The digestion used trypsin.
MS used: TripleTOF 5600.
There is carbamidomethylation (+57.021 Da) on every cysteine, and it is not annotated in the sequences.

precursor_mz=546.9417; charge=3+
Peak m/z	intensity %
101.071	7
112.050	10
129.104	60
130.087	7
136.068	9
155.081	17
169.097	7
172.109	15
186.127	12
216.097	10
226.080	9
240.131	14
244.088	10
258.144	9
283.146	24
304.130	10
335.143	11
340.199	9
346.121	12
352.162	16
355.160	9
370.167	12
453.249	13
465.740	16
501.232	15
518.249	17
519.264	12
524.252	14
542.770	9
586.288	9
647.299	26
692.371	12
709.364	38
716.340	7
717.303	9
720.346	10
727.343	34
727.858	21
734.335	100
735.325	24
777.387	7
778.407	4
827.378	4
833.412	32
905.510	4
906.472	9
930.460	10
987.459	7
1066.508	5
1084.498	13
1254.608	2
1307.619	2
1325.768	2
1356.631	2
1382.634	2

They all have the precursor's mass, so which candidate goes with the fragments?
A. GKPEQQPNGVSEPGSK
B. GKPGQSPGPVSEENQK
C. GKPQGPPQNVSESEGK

Best fit: B
Matched b and y ions by option: 3 for A, 14 for B and 4 for C.

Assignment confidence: 99%
Interpreted peaks: 518.249 = y4; 647.299 = y5; 734.335 = y6; 833.412 = y7; 930.460 = y8; 987.459 = y9; 542.770 = y10++; 586.288 = y11++; 1356.631 = y13; 727.343 = y14++; 186.127 = b2; 340.199 = b4; 709.364 = b8; 453.249 = b10++; 129.104 = y1-H2O; 130.087 = y1-NH3; 258.144 = y2-NH3; 501.232 = y4-NH3; 717.303 = y6-NH3; 1066.508 = y10-H2O; 169.097 = b2-NH3; 155.081 = int. PG; 216.097 = int. QS; 524.252 = int. PGQSPG; 101.071 = imm Q